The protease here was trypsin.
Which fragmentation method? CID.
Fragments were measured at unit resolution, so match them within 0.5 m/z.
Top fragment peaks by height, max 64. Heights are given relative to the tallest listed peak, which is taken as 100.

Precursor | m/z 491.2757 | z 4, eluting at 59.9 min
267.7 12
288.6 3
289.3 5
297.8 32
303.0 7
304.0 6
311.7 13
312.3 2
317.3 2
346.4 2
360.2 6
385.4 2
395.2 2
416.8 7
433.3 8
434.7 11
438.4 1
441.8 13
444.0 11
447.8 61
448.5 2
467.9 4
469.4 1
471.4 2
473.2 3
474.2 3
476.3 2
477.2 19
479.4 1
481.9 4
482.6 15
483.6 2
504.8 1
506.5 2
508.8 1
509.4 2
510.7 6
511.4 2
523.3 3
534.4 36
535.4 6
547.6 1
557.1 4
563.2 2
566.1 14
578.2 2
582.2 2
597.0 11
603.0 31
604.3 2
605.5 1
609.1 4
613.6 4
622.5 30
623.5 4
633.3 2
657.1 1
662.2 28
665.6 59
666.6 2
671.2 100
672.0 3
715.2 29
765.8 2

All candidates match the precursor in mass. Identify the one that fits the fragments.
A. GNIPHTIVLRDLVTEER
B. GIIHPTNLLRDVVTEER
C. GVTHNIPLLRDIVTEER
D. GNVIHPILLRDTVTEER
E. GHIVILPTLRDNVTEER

Choose C, GVTHNIPLLRDIVTEER.

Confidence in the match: 0.99
Fragment ions: y4²⁺ 267.7, b6²⁺ 311.7, b8²⁺ 416.8, y3 433.3, b12³⁺ 444.0, y11³⁺ 447.8, b13³⁺ 477.2, y4 534.4, y4 M+1 535.4, y9²⁺ 566.1, b16³⁺ or y15-H2O³⁺ 597.0, y15³⁺ 603.0, b11²⁺ 609.1, b6 or y10²⁺ 622.5, y5 633.3, y11-H2O²⁺ 662.2, b12²⁺ 665.6, y11²⁺ 671.2, b13²⁺ 715.2